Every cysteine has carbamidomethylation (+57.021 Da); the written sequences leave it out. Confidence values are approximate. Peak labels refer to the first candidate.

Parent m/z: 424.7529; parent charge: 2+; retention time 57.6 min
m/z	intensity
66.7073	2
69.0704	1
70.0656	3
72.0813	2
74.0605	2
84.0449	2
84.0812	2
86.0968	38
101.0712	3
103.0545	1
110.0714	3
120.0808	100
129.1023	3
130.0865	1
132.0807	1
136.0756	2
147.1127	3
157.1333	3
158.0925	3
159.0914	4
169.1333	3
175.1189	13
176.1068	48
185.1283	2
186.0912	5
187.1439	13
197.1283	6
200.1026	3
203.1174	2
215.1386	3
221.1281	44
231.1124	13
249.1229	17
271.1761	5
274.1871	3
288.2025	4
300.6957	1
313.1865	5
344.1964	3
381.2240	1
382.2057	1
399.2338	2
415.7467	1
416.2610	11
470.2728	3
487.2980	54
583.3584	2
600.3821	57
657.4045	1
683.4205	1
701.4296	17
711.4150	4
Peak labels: 74.0605 [T immonium] | 84.0449 [Q-NH3 immonium] | 86.0968 [L/I immonium] | 101.0712 [Q immonium] | 120.0808 [F immonium] | 157.1333 [int(IA-CO)] | 158.0925 [y1-NH3] | 175.1189 [y1] | 185.1283 [int(IA)] | 187.1439 [int(TI-CO)] | 197.1283 [int(TI-H2O)] | 200.1026 [int(AQ)] | 215.1386 [int(TI)] | 221.1281 [a2] | 231.1124 [b2-H2O] | 249.1229 [b2] | 271.1761 [y2-NH3] | 288.2025 [y2] | 300.6957 [y5++] | 313.1865 [int(IAQ)] | 344.1964 [b3-H2O] | 399.2338 [y3-NH3] | 415.7467 [precursor-H2O++] | 416.2610 [y3] | 470.2728 [y4-NH3] | 487.2980 [y4] | 583.3584 [y5-NH3] | 600.3821 [y5] | 683.4205 [y6-H2O] | 701.4296 [y6]
Best hit: FTIAQLR (near certain)
Formula: C39H65N11O10 | Monoisotopic mass: 847.4916 Da | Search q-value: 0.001 | Species: Segatella baroniae

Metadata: The sample under study is from Segatella baroniae B14. Sample conditions: strain: B14; material: cells; medium: M2-B. Enzyme: trypsin. Fragmentation was carried out by HCD, with Q Exactive HF as the instrument.